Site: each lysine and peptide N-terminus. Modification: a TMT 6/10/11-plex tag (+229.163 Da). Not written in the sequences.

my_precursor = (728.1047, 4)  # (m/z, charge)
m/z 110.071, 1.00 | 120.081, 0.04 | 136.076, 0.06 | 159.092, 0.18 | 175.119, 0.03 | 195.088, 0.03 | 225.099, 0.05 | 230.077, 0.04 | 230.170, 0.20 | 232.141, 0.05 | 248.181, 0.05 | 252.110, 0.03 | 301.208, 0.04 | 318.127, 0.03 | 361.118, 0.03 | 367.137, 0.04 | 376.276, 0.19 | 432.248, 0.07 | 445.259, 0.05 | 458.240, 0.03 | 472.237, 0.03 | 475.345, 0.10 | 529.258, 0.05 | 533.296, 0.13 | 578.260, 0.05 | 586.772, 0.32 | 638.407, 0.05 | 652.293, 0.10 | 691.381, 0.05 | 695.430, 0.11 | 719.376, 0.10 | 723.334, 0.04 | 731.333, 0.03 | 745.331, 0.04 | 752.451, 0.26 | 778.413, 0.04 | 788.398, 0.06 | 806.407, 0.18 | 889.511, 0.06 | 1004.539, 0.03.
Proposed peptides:
1. AMTWSHNDMWMLTADHGGYVK, 99%
Cleavages seen: 17 of 20; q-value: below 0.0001; Protein match: pre-mRNA 3' end processing protein WDR33 (WDR33, Q9C0J8); Residues: 166-186; Organism: Homo sapiens; Precursor neutral mass: 2908.390 Da; Order taken from the database: M11-A14
Peaks accounted for: 110.071 immonium H; 136.076 immonium Y; 159.092 immonium W; 195.088 HG internal; 225.099 SH internal; 230.077 ND internal; 230.170 cleaved tag; 252.110 HN internal; 301.208 b1; 318.127 MW internal; 361.118 NDM internal; 367.137 HND internal; 376.276 y1; 432.248 b2; 445.259 y6^2+; 472.237 b6^2+; 475.345 y2; 529.258 b7^2+; 533.296 b3; 578.260 b8-NH3^2+; 586.772 b8^2+; 638.407 y3; 652.293 b9^2+; 691.381 a4; 695.430 y4; 719.376 b4; 745.331 b10^2+; 752.451 y5; 778.413 a5; 788.398 b5-H2O; 806.407 b5; 889.511 y6; 1004.539 y7

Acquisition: Taxon: Homo sapiens. Sample details: strain: HUDEP2; material: cells; mixed conditions: wild type and HBB knockout. enzyme=trypsin. Mass spectrometer LTQ Orbitrap, fragmentation HCD.